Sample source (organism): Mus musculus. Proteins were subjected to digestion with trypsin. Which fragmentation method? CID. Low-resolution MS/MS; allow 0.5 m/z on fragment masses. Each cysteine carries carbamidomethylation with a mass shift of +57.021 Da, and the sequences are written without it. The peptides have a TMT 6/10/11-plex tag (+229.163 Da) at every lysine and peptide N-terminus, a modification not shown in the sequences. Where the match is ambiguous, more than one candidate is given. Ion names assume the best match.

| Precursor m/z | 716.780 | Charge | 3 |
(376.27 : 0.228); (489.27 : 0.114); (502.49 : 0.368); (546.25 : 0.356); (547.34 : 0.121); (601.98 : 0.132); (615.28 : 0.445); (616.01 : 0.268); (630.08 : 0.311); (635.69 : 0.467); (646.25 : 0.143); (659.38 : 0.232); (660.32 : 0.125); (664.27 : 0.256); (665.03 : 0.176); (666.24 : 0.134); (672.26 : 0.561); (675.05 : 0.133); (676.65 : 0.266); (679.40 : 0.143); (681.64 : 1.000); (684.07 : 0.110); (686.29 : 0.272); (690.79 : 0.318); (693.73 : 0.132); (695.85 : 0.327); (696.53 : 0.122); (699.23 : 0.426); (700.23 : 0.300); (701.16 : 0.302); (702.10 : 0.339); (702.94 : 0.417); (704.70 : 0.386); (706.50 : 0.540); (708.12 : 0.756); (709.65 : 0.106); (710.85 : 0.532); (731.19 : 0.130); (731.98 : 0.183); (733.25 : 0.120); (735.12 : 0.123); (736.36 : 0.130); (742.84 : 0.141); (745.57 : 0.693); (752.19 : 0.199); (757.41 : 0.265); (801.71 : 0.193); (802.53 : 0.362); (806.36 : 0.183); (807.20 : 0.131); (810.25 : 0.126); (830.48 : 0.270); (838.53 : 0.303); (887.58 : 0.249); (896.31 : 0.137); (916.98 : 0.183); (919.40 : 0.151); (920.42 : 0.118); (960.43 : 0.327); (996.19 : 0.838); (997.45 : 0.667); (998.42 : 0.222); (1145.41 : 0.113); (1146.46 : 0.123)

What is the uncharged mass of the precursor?
Using (m/z − 1.00728) × 3, the mass is 2147.318 Da.

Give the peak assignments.
y1 at 376.27 | y2 at 489.27 | b5^2+ at 502.49 | y3 at 546.25 | y3 13C at 547.34 | b7^2+ at 615.28 | b4 at 646.25 | y4 at 659.38 | y4 13C at 660.32 | b8^2+ at 672.26 | parent-H2O^3+ at 710.85 | b9^2+ at 745.57 | y9^2+ at 752.19 | y5 at 806.36 | b11^2+ at 830.48 | y12^2+ at 916.98

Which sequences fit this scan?
STVEKPELFLGLK (high)